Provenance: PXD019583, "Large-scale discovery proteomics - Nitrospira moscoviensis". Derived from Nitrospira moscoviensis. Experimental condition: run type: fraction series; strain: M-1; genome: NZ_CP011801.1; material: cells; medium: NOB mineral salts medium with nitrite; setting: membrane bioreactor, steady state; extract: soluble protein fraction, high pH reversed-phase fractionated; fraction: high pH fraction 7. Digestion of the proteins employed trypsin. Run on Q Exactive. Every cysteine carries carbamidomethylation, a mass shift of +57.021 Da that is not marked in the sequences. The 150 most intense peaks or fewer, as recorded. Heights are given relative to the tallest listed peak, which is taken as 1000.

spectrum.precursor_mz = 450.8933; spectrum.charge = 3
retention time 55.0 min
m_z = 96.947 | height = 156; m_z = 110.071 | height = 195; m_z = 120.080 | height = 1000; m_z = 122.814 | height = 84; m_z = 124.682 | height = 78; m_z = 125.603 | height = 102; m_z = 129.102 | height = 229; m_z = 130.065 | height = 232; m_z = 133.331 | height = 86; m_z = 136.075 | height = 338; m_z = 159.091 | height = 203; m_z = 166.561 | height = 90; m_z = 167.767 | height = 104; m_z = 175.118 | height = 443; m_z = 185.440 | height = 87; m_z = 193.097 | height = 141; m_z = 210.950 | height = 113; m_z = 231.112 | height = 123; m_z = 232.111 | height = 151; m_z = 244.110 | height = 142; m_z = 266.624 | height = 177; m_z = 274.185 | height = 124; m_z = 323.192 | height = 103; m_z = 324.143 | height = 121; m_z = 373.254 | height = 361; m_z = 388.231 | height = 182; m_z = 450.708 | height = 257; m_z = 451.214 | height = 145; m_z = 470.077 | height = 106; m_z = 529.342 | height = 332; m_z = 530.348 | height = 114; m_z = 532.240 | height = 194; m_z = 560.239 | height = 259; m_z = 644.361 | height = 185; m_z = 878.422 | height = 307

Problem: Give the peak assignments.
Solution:
175.118 → y1
274.185 → y2
373.254 → y3
529.342 → y5
644.361 → y6
560.239 → b4
532.240 → a4
120.080 → Imm-F
159.091 → Imm-W
530.348 → y5 isotope

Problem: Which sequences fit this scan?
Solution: RCGWFDGVVVR
Conf.: 0.99

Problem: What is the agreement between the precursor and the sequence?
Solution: The theoretical m/z is 450.8960, which gives an error of -6.1 ppm.